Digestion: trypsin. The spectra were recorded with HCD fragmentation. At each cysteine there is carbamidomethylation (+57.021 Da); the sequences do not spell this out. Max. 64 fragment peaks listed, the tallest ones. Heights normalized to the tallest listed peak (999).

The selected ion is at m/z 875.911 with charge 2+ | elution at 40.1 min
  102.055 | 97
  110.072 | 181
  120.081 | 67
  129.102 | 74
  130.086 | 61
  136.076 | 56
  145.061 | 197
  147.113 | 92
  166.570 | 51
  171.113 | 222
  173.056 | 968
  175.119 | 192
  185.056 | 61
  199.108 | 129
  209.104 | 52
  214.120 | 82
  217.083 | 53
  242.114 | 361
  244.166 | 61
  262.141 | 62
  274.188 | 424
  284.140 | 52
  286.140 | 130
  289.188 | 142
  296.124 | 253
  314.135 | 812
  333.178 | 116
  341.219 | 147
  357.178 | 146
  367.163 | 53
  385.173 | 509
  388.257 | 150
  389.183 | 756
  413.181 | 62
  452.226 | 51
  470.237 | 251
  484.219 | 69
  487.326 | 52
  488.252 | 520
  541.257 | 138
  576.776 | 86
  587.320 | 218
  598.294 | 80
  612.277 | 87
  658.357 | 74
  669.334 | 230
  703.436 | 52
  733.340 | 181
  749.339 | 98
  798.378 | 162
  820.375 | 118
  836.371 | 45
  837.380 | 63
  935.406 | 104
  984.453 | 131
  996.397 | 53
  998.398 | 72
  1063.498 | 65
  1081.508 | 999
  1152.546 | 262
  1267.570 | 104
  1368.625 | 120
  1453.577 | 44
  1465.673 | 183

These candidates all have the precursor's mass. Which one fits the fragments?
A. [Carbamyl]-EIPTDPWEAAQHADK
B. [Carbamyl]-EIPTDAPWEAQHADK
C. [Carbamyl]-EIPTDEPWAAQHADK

Answer: B
Totals of matched b and y ions: 14 for A, 18 for B and 14 for C.

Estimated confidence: 99%
Matched peaks: 102.06 [E immonium]; 110.07 [H immonium]; 129.10 [y1-H2O]; 130.09 [y1-NH3]; 145.06 [a1]; 147.11 [y1]; 171.11 [PT-CO internal]; 173.06 [b1]; 199.11 [PT internal]; 209.10 [HA internal]; 217.08 [TD internal]; 262.14 [y2]; 284.14 [PW internal]; 286.14 [b2]; 296.12 [PTD-H2O internal]; 314.14 [PTD internal]; 333.18 [y3]; 385.17 [PTDA internal]; 413.18 [PWE internal]; 452.23 [y4-H2O]; 470.24 [y4]; 484.22 [y8-NH3(2+)]; 541.26 [y9(2+)]; 576.78 [y10(2+)]; 598.29 [y5]; 612.28 [PWEAQ internal]; 669.33 [y6]; 733.34 [y13(2+)]; 749.34 [PWEAQH internal]; 798.38 [y7]; 984.45 [y8]; 1063.50 [y9-H2O]; 1081.51 [y9]; 1152.55 [y10]; 1267.57 [y11]; 1368.63 [y12]; 1465.67 [y13]